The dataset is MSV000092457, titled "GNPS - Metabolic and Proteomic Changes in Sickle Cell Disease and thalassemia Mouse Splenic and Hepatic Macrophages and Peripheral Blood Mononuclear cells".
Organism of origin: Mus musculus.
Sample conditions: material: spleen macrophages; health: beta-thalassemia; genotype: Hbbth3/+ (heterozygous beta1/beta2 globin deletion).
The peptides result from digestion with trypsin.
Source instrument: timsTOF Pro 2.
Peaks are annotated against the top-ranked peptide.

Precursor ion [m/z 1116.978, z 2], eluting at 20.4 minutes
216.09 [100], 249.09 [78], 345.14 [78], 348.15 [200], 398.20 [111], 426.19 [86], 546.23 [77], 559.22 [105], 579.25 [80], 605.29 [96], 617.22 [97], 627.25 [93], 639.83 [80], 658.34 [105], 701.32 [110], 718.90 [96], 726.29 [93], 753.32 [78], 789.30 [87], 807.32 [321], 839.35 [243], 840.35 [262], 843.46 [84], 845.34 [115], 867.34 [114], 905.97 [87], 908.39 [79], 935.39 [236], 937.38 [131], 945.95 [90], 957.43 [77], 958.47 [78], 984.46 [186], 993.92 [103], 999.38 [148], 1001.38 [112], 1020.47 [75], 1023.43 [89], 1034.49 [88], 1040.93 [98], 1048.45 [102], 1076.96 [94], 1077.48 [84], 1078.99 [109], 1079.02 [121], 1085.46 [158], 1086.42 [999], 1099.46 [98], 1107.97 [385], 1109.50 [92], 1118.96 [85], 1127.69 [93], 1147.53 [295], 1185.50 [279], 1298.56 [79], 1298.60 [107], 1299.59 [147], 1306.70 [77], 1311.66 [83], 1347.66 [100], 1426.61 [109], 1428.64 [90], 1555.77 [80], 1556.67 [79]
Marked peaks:
y5: 605.29
y7 +SM(+15.99): 839.35
y8 +C(+57.02): 999.38
y9 +S: 1086.42
y10 +V: 1185.50
y11 +L: 1298.56
y12 +Q: 1426.61
b2 +M(+15.99)T: 249.09
b3 +V: 348.15
b7: 807.32
b8 +Q: 935.39
b9 +L: 1048.45
b10 +V: 1147.53
b4-CH4SO: 398.20
b7-H2O: 789.30
b9-CH4SO: 984.46
precursor-H2O(2+): 1107.97
y7 isotope: 840.35
Assignment: M(+15.99)TVNESEQLVSC(+57.02)SM(+15.99)DDTVR, probability 99%
Mods: oxidation on M1, carbamidomethylation on C12 and oxidation on M14
Backbone bonds with an ion: 9 of 18
Organism: Mus musculus
Observed mass: 2231.941 Da